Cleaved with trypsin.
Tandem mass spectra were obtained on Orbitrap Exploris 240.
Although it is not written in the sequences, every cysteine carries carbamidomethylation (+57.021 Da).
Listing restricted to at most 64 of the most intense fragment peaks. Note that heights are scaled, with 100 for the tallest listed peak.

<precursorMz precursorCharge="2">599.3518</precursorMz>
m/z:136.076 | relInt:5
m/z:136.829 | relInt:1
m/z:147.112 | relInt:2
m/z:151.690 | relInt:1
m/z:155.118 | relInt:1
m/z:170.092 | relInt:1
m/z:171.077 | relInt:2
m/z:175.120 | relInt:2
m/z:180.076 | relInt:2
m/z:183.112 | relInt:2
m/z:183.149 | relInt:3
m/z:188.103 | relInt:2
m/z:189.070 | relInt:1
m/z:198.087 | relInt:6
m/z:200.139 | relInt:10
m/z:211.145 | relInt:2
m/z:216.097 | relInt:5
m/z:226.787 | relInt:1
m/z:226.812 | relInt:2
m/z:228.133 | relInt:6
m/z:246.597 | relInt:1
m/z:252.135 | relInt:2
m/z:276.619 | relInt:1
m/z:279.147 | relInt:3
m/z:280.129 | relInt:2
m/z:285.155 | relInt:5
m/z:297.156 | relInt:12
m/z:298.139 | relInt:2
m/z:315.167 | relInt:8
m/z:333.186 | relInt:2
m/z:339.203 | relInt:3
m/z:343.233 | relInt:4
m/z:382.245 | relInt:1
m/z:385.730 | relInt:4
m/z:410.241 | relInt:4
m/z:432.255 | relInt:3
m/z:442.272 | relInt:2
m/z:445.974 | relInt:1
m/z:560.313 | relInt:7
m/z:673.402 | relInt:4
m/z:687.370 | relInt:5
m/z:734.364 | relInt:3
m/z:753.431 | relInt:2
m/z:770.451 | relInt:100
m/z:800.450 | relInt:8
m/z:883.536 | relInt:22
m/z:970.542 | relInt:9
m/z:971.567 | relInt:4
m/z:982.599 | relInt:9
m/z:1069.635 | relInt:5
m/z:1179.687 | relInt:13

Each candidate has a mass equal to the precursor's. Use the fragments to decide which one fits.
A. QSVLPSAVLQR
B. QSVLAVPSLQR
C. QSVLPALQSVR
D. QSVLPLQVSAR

D - QSVLPLQVSAR. Per candidate, the matched b and y ions number 10 for A, 9 for B, 10 for C and 13 for D.

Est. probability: 99%
Peaks accounted for:
175.120 y1
333.186 y3
432.255 y4
560.313 y5
673.402 y6
770.451 y7
385.730 y7²⁺
883.536 y8
442.272 y8²⁺
982.599 y9
1069.635 y10
216.097 b2
315.167 b3
753.431 y7-NH3
198.087 b2-H2O
297.156 b3-H2O
298.139 b3-NH3
410.241 b4-H2O
188.103 a2
183.149 int(LP-CO)
200.139 int(QV-CO)
211.145 int(LP)
228.133 int(QV)
339.203 int(PLQ)